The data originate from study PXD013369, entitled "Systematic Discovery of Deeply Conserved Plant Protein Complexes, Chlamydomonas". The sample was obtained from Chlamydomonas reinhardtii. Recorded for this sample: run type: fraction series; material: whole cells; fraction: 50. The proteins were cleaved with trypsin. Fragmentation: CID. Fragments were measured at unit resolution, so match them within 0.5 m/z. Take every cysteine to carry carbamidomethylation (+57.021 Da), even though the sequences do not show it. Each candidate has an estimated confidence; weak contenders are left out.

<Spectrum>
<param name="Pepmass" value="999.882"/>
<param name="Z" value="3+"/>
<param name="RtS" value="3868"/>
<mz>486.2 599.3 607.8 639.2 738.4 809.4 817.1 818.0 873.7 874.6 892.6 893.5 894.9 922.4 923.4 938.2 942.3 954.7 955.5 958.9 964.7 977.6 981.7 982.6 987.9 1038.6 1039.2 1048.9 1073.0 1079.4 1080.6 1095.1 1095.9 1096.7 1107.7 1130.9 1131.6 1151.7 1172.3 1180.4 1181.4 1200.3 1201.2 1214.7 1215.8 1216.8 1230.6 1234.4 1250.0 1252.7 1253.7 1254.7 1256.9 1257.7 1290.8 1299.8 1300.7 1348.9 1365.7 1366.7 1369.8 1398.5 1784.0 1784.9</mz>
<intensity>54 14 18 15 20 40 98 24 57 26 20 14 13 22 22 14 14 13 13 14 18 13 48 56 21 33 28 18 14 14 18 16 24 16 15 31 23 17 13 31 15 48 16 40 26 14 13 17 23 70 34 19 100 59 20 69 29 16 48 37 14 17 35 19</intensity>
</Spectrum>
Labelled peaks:
ion	m/z
y4	486.2
y5	599.3
y10²⁺	607.8
b6	639.2
b7	738.4
b8	809.4
y14²⁺	817.1
y15²⁺	873.7
b17²⁺	892.6
b9	922.4
y16²⁺	938.2
y8	954.7
y18²⁺	1038.6
b20²⁺	1079.4
y19²⁺	1095.1
y20²⁺	1130.9
y21²⁺	1180.4
b22²⁺	1200.3
y10	1214.7
y10 13C	1215.8
b12	1252.7
b12 13C	1253.7
b23²⁺	1256.9
b13	1365.7
b13 13C	1366.7
b17	1784.0
b17 13C	1784.9
Putative peptide: (pyro)-QVEAEVVALSNEIPHLAPYLELLPTLR - 99%
Formula: C138H221N33O41
Bonds covered: 12 of 26
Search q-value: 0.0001
Protein match: Uncharacterized protein (CHLRE_12g522000v5, A0A2K3D457)
Species: Chlamydomonas reinhardtii
Measured neutral mass: 2996.624 Da